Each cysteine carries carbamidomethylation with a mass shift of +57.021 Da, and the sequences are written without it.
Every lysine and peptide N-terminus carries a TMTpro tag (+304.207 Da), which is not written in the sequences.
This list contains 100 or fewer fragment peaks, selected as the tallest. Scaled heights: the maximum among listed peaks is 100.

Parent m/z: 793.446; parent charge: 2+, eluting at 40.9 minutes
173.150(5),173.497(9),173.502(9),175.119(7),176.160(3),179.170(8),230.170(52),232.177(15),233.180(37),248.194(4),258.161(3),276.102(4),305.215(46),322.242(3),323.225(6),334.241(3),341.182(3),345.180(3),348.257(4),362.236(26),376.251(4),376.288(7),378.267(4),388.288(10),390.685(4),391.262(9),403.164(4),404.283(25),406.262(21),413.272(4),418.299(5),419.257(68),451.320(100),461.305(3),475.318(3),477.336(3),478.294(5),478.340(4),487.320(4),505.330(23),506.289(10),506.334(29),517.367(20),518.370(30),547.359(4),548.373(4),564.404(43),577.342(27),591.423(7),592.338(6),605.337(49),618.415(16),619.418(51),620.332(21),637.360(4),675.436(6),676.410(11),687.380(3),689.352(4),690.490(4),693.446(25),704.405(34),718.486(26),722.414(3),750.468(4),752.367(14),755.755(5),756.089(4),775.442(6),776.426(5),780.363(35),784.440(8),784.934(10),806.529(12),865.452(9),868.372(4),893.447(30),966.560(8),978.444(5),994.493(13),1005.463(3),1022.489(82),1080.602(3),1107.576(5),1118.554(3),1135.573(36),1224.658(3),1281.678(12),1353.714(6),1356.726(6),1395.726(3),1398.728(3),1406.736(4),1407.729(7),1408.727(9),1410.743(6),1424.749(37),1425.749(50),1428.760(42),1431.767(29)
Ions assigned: y1 +K (451.320), y2 +I (564.404), y3 +E (693.446), y4 +L (806.529), y5 +C (966.560), y6 +N (1080.602), y8 +GS (1224.658), b1 +G (362.236), b2 +G (419.257), b3 +S (506.289), b4 +N (620.332), b5 +C (780.363), b6 +L (893.447), b7 +E (1022.489), b8 +I (1135.573), y3-H2O (675.436), b7-NH3 (1005.463), b8-NH3 (1118.554), a1 (334.241), a2 (391.262), a3 (478.294), a4 (592.338), a5 (752.367), a6 (865.452), a7 (994.493), a8 (1107.576), p-H2O 2+ (784.440), p-NH3 2+ (784.934), internal CLE (403.164), whole tag (305.215)
Candidate: GGSNCLEIK
Estimated probability: 99%
Modifications: only the fixed ones; Elemental formula: C55[13C]14H118N14[15N]4O21S; Calculated monoisotopic mass: 1584.8791 Da; Matched intensity: 43%; Backbone bonds with an ion: 8 of 8; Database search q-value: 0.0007

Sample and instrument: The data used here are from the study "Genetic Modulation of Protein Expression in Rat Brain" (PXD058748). Species sampled: Rattus norvegicus. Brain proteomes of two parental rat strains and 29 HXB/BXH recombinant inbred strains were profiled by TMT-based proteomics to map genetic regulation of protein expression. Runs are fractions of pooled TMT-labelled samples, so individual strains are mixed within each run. Recorded for this sample: material: whole brain. The digest was prepared with trypsin. The peptide ions were fragmented by HCD; the mass spectrometer was Orbitrap Fusion.